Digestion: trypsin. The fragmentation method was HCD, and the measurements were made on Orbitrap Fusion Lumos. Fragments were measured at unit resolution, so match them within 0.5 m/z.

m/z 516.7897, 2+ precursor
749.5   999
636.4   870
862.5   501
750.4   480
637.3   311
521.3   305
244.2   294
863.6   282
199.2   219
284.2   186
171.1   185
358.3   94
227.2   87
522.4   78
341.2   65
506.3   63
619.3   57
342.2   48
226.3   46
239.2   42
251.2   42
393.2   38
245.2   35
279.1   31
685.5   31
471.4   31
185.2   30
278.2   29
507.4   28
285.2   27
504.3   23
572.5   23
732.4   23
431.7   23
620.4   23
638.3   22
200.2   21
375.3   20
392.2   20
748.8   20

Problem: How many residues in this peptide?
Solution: Residues: 9.

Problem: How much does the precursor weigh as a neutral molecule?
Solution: 1031.565 Da, from (m/z − 1.00728) × 2.

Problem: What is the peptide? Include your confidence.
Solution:
1. GIIIDYNPK [99%]

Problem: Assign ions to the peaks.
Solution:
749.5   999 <y6>
636.4   870 <y5>
862.5   501 <y7>
750.4   480 <y6 iso1>
637.3   311 <y5 iso1>
521.3   305 <y4>
244.2   294 <y2>
863.6   282 <y7 iso1>
199.2   219 <unknown>
284.2   186 <b3>
171.1   185 <b2>
358.3   94 <y3>
227.2   87 <y2-NH3>
522.4   78 <y4 iso1>
341.2   65 <y3-NH3>
506.3   63 <unknown>
619.3   57 <y5-NH3>
342.2   48 <unknown>
226.3   46 <y2-H2O>
239.2   42 <unknown>
251.2   42 <unknown>
393.2   38 <unknown>
245.2   35 <unknown>
279.1   31 <unknown>
685.5   31 <unknown>
471.4   31 <unknown>
185.2   30 <unknown>
278.2   29 <unknown>
507.4   28 <unknown>
285.2   27 <unknown>
504.3   23 <y4-NH3>
572.5   23 <unknown>
732.4   23 <y6-NH3>
431.7   23 <y7++>
620.4   23 <y5-NH3 iso1>
638.3   22 <unknown>
200.2   21 <unknown>
375.3   20 <unknown>
392.2   20 <unknown>
748.8   20 <unknown>

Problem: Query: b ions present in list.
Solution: b2 and b3.

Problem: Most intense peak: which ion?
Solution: The m/z 749.5 peak is y6, meaning the last 6 residues (IDYNPK), charge 1+.